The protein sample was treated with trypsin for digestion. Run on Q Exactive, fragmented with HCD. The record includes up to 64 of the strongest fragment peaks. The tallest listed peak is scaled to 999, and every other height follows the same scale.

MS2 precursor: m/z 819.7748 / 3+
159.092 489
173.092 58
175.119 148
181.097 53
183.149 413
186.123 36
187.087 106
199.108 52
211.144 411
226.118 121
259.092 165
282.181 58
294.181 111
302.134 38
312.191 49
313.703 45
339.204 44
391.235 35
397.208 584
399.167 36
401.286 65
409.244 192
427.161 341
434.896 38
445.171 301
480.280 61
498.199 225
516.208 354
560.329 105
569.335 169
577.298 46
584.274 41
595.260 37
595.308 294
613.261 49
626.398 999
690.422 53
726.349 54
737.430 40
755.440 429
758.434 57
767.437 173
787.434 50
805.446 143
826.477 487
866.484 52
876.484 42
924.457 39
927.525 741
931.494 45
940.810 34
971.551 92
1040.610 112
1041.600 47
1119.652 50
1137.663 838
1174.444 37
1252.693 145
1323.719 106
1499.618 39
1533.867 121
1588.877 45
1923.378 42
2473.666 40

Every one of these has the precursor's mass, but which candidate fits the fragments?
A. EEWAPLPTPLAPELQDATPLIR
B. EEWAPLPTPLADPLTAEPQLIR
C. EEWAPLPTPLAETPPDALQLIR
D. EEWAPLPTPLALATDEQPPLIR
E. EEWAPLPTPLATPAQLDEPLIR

Choose B, EEWAPLPTPLADPLTAEPQLIR.

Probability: 0.99
Assigned peaks:
Imm-W	159.09
int(TA)	173.09
y1	175.12
int(PT-H2O)	181.10
int(PL-CO)	183.15
int(PT)	199.11
int(PL)	211.14
int(PQ)	226.12
b2	259.09
int(APL)	282.18
int(LPT-H2O)	294.18
int(TAE)	302.13
int(LPT)	312.19
y5^2+	313.70
int(PQL)	339.20
int(PLAD)	397.21
y3	401.29
int(PLPT)	409.24
b3-H2O	427.16
b3	445.17
int(PTPLA)	480.28
b4-H2O	498.20
b4	516.21
y10-H2O^2+	560.33
y10^2+	569.34
int(PTPLAD)	595.31
b5	613.26
y5	626.40
b6	726.35
y6-H2O	737.43
y6	755.44
y14-H2O^2+	758.43
y14^2+	767.44
y7	826.48
y16^2+	866.48
y8	927.53
y18^2+	971.55
y9	1040.61
y10-H2O	1119.65
y10	1137.66
y11	1252.69
y12	1323.72
y14	1533.87